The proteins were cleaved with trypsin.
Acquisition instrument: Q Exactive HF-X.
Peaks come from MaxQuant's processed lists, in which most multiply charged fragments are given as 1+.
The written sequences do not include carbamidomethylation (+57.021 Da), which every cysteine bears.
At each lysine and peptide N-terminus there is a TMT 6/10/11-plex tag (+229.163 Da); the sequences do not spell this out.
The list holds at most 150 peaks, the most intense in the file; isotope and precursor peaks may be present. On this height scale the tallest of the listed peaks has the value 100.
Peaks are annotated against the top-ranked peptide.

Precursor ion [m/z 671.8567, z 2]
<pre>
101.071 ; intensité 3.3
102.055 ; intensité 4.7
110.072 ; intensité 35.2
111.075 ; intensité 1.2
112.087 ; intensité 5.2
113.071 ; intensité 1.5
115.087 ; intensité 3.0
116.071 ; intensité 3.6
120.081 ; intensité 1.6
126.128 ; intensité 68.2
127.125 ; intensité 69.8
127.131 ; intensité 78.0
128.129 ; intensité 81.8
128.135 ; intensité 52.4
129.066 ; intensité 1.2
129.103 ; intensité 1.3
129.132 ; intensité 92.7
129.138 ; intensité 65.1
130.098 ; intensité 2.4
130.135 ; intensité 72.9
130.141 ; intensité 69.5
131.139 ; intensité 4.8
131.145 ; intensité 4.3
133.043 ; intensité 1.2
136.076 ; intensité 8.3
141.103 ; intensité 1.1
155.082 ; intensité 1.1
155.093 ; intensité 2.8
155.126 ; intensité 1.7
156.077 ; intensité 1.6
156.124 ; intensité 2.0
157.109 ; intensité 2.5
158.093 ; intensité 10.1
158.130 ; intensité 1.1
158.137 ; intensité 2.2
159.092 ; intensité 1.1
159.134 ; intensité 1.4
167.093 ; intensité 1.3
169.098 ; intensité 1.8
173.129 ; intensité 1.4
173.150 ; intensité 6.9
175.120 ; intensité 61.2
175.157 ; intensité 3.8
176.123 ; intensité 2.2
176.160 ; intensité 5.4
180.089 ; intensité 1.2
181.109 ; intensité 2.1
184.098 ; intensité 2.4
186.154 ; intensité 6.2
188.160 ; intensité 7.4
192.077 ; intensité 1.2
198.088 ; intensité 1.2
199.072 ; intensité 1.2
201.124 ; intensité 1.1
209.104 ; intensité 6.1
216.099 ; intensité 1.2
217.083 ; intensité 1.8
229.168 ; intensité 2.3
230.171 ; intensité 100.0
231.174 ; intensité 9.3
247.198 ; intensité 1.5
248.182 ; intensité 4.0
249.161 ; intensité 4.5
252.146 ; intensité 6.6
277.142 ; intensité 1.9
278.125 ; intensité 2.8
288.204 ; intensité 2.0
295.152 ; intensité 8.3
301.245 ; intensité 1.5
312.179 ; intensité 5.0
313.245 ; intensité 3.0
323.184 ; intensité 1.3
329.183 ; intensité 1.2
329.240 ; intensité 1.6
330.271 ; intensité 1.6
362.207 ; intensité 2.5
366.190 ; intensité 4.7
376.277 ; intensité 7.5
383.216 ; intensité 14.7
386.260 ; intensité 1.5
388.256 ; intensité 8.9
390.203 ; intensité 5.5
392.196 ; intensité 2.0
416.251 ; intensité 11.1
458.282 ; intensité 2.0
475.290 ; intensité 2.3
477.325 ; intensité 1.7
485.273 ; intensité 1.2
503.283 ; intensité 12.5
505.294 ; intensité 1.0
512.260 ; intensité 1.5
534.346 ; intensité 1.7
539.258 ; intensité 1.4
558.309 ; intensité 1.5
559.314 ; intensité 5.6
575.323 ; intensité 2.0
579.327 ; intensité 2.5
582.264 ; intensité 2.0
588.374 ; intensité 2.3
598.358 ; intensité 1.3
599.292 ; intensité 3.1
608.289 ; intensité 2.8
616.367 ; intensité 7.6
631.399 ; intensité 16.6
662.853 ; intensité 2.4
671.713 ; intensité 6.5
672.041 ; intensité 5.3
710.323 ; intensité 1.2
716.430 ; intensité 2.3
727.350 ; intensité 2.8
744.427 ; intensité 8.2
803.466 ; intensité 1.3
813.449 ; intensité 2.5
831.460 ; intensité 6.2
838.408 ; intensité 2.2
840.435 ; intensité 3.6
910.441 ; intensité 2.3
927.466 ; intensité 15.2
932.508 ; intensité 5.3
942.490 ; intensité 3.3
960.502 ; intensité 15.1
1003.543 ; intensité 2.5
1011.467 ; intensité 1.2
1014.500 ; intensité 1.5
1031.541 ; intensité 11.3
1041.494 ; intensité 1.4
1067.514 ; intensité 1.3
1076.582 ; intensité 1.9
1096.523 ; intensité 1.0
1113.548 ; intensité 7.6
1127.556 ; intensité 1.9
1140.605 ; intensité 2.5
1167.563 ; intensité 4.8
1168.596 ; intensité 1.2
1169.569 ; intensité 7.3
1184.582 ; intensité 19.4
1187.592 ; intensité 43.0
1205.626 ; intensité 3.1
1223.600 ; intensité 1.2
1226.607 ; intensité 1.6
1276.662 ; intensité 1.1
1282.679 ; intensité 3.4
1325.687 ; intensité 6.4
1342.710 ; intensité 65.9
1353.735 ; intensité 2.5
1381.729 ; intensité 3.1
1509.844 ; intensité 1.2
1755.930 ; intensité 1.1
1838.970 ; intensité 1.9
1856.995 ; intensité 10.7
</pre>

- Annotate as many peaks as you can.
  y_1: 175.12
y_2: 312.18
y_3: 383.22
y_4: 512.26
y_5: 599.29
y_6: 727.35
y_7: 840.44
y_8: 927.47
b_1: 416.25
b_2: 503.28
b_3: 616.37
b_4: 744.43
b_5: 831.46
b_6: 960.50
b_7: 1031.54
b_8: 1168.60
y_1-H2O: 157.11
y_1-NH3: 158.09
y_2-NH3: 295.15
y_3-NH3: 366.19
y_5-NH3: 582.26
y_6-NH3: 710.32
y_8-NH3: 910.44
b_2-H2O: 485.27
b_3-H2O: 598.36
b_5-H2O: 813.45
b_6-H2O: 942.49
a_1: 388.26
a_2: 475.29
a_3: 588.37
a_4: 716.43
a_5: 803.47
a_6: 932.51
a_7: 1003.54
a_8: 1140.61
precursor-H2O 2+: 662.85
precursor: 1342.71
int. SLQ: 329.18
Imm-Q: 101.07
Imm-E: 102.06
Imm-H: 110.07
Imm-R-NH3: 112.09
Imm-W: 159.09
intact tag: 230.17
reporter ion: 126.13
reporter ion: 127.13
reporter ion: 127.13
reporter ion: 128.13
reporter ion: 128.14
reporter ion: 129.13
reporter ion: 129.14
reporter ion: 130.14
reporter ion: 130.14
reporter ion: 131.14
reporter ion: 131.15
Imm-H iso1: 111.08
y_1 iso1: 176.12
intact tag iso1: 231.17

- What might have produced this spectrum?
  WSLQSEAHR [99%]